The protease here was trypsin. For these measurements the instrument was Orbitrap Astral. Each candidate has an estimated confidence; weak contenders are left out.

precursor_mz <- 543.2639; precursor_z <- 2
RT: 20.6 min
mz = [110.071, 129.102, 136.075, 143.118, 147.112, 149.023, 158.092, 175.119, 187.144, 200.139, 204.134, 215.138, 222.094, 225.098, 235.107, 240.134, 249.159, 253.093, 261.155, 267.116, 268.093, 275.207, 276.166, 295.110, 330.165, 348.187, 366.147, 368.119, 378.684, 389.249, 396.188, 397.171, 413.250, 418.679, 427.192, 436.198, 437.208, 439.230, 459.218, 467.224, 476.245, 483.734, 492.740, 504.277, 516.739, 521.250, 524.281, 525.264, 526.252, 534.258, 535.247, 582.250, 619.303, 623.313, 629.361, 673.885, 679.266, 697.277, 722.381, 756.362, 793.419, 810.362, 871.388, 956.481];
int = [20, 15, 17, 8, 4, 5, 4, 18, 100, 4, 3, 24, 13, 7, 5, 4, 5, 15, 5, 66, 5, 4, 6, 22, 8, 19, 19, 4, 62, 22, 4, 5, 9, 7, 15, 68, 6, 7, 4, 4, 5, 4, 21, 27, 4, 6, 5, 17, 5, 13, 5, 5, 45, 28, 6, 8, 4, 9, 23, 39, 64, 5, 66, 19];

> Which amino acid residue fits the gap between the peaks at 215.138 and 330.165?
The residue mass of aspartate (D) is 115.027, which matches the gap of 115.027.

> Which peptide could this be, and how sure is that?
{"TLDHDDLTR": "99%"}

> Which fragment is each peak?
| m/z | ion |
|---|---|
| 187.14 | a2 |
| 436.20 | y7++ |
| 871.39 | y7 |
| 378.68 | y6++ |
| 619.30 | y5 |
| 756.36 | y6 |
| 504.28 | y4 |
| 215.14 | b2 |
| 389.25 | y3 |
| 492.74 | y8++ |
| 110.07 | Imm-H |
| 175.12 | y1 |
| 427.19 | y7-H2O++ |
| 253.09 | int DH |
| 534.26 | precursor-H2O++ |
| 697.28 | b6 |
| 330.17 | b3 |
| 439.23 | a4 |
| 225.10 | int DH-CO |
| 276.17 | y2 |
| 582.25 | b5 |
| 810.36 | b7 |
| 368.12 | int DHD |
| 467.22 | b4 |
| 679.27 | b6-H2O |
| 158.09 | y1-NH3 |
| 483.73 | y8-H2O++ |

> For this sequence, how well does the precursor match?
The expected m/z is 543.2647, making the error -1.5 ppm.

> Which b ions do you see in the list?
b2, b3, b4, b5, b6 and b7.

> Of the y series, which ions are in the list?
y1, y2, y3, y4, y5, y6, y7 and y8.